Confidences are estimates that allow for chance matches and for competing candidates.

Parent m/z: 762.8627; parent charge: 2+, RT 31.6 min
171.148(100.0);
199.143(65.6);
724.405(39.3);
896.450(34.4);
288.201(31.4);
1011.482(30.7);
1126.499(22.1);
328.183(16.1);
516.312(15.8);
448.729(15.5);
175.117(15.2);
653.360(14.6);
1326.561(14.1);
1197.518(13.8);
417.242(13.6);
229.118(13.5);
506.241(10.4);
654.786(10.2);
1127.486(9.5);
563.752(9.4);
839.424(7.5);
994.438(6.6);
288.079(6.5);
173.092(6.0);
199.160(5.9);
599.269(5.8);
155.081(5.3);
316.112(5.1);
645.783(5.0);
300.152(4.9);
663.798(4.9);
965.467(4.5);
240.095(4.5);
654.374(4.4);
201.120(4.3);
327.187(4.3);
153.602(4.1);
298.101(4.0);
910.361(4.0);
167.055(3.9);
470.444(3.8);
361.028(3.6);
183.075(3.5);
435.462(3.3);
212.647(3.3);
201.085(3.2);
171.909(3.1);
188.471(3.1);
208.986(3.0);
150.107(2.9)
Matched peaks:
175.117  y1 +R
288.201  y2 +L
417.242  y3 +E
516.312  y4 +V
653.360  y5 +H
724.405  y6 +A
839.424  y7 +D
896.450  y8 +G
448.729  y8++
1011.482  y9 +N[Deamidated]
506.241  y9++
1126.499  y10 +D
563.752  y10++
599.269  y11++ +A
1326.561  y12 +E
663.798  y12++
199.143  b2 +VV
328.183  b3 +E
994.438  y9-NH3
654.786  y12-H2O++
171.148  a2
173.092  int. EA-CO
183.075  int. EA-H2O
201.085  int. EA
201.120  int. VE-CO
229.118  int. VE
288.079  int. DN[Deamidated]G
298.101  int. EAD-H2O
300.152  int. VEA
316.112  int. EAD
ID: VVEADN[Deamidated]GDAHVELR [very strong]
Mods: deamidation on N6
Elemental formula: C63H101N19O25
Mass error: -7.0 ppm
Matched intensity: 85%
Bond coverage: 12 of 13
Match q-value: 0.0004
From protein: Chaperone protein DnaK (dnaK, A0A0K2GDF1)
Precursor neutral mass: 1523.711 Da
Stretches of unproven order: none

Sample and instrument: The biological material was derived from Nitrospira moscoviensis. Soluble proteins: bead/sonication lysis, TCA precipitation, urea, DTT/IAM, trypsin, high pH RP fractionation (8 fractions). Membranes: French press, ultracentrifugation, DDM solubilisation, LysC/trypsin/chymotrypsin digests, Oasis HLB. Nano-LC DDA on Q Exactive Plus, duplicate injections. The sample: run type: fraction series; strain: M-1; genome: NZ_CP011801.1; material: cells; medium: NOB mineral salts medium with nitrite; setting: membrane bioreactor, steady state; extract: soluble protein fraction, high pH reversed-phase fractionated; fraction: high pH fraction 1. Protease for the digest: trypsin.